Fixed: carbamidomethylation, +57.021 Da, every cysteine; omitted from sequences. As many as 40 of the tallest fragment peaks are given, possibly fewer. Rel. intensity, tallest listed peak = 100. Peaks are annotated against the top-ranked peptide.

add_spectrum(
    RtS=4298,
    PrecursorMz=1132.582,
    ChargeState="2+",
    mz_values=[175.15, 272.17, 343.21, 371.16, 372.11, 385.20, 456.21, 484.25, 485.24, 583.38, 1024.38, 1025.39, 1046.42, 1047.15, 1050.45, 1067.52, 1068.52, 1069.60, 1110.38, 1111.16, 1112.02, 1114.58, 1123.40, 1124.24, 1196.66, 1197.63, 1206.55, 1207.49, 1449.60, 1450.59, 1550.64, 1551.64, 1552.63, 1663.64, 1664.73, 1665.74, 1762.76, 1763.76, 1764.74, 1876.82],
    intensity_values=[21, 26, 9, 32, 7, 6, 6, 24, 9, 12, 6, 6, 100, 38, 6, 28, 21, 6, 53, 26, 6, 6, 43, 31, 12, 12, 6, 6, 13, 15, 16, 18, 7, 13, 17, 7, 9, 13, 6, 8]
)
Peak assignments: 175.15 y1; 272.17 b3; 343.21 a4; 371.16 b4; 372.11 b4 13C; 456.21 a5; 484.25 b5; 485.24 b5 13C; 583.38 b6; 1046.42 y19^2; 1050.45 y10-H2O; 1068.52 y10; 1069.60 y10 13C; 1123.40 parent-H2O^2; 1196.66 b11; 1206.55 y11-H2O; 1449.60 y13-H2O; 1450.59 y13-NH3; 1550.64 y14-H2O; 1551.64 y14-NH3; 1552.63 y14-NH3 13C; 1664.73 y15-NH3; 1665.74 y15-NH3 13C; 1876.82 y17-NH3
Suggested sequence: GDVVIVLTGWRPGSGFTN[Deamidated]TMR (doubtful) or GDVVIVLTGWRPGSGFTNTMR with an M+1 precursor (doubtful)
Measured neutral mass: 2263.149 Da

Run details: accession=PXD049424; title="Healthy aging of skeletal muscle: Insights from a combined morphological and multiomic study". Organism(s): Homo sapiens. Sample details: material: skeletal muscle biopsy; clinical group: healthy (no neuromuscular disorder); extract: whole tissue protein lysate, tryptic digest. The protease here was trypsin. MS instrument: Orbitrap Fusion Lumos | fragmentation: HCD. Expect fragment mass errors of up to 0.5 m/z.